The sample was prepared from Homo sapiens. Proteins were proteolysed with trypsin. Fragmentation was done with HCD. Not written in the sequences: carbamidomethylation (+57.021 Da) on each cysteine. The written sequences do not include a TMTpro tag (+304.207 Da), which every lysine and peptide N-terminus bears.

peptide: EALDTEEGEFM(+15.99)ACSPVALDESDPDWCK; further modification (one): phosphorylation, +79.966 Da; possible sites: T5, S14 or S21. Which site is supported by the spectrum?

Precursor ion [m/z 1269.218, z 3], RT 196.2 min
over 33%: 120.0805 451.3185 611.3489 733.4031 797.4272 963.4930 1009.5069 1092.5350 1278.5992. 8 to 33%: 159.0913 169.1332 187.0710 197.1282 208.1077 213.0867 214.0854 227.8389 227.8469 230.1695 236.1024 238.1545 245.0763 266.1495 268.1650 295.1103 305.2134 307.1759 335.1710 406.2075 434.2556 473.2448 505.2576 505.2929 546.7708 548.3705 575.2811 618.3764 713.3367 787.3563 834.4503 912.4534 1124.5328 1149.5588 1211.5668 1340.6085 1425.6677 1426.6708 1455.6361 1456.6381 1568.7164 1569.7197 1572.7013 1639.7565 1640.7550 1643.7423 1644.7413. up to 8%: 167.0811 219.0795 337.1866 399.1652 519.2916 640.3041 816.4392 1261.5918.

EALDTEEGEFM(+15.99)ACS(+79.97)PVALDESDPDWCK, with S14 as the site. ion(s): y7 at 1211.5668, y9 at 1455.6361 and y10 at 1568.7164 | fits: S14 | does not fit: S21. For b6 at 963.4930, b7 at 1092.5350 and b9 at 1278.5992, S14 gives a match and placement on T5 gives none.

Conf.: 0.99
Identified fragments:
y5: 1009.5069
y2: 611.3489
b4: 733.4031
y1: 451.3185
b9: 1278.5992
y3: 797.4272
b7: 1092.5350
b6: 963.4930
imm(F): 120.0805
b3: 618.3764
b2: 505.2929
b1: 434.2556
b5: 834.4503
internal PV-CO: 169.1332
y9 iso1: 1456.6381
b10 iso1: 1426.6708
b10: 1425.6677
b12 iso1: 1644.7413
y9: 1455.6361
y11 iso1: 1640.7550
y6: 1124.5328
y7: 1211.5668
internal DP: 213.0867
b11: 1572.7013
y10 iso1: 1569.7197
y10: 1568.7164
tag ion: 305.2134
b8: 1149.5588
y11: 1639.7565
internal FM(+15.99): 295.1103
internal PVA: 268.1650
b12: 1643.7423
y8: 1340.6085
internal PV: 197.1282
internal DE: 245.0763
y5(2+): 505.2576
internal EG: 187.0710
imm(W): 159.0913
y4: 912.4534
b5-H2O: 816.4392
internal M(+15.99)A: 219.0795
internal PDW: 399.1652